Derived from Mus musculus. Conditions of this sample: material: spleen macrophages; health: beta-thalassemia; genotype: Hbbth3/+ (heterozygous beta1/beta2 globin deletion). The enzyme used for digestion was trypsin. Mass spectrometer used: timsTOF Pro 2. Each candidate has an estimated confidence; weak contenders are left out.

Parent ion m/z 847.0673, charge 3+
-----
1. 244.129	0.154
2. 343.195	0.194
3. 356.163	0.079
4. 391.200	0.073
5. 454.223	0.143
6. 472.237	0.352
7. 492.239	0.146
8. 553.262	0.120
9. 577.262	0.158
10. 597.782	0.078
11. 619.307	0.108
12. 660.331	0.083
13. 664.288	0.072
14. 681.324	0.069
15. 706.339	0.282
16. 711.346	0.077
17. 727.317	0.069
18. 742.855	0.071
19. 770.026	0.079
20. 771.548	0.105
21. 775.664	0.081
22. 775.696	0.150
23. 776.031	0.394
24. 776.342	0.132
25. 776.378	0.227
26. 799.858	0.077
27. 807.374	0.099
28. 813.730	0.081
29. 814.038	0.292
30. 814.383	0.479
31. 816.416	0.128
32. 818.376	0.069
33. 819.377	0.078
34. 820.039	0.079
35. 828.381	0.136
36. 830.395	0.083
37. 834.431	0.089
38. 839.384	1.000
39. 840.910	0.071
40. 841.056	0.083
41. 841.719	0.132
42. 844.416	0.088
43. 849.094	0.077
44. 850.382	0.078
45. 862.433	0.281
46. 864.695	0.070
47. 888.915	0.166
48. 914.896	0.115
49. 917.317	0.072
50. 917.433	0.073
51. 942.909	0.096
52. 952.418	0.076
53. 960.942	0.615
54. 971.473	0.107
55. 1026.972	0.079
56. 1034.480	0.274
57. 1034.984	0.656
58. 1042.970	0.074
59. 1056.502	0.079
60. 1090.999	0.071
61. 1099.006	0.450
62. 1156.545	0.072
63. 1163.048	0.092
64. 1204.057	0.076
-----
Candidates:
1. VDKEFSGVPWNSHDIFQYQDK (prob. 0.99)
Modifications: none
Formula: C116H163N29O36
Precursor mass error: -0.6 ppm
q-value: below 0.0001
Taxon: Mus musculus
Observed mass: 2538.180 Da
Explained peaks: y2-18 at 244.13; b3 at 343.20; FSGV internal at 391.20; b4-18 at 454.22; b4 at 472.24; y4 at 553.26; b5 at 619.31; y5-17 at 664.29; y5 at 681.32; b6 at 706.34; y19^3 at 775.70; y19^3 13C at 776.03; b14^2 at 799.86; y20^3 at 814.04; y6 at 828.38; y13-18^2 at 830.40; a8 at 834.43; y13^2 at 839.38; prec-18^3 at 841.06; b8-18 at 844.42; b8 at 862.43; y14^2 at 888.92; y15^2 at 917.43; y16-17^2 at 952.42; y16^2 at 960.94; y17^2 at 1034.48; y17^2 13C at 1034.98; y8 at 1056.50; y18^2 at 1099.01; y19^2 at 1163.05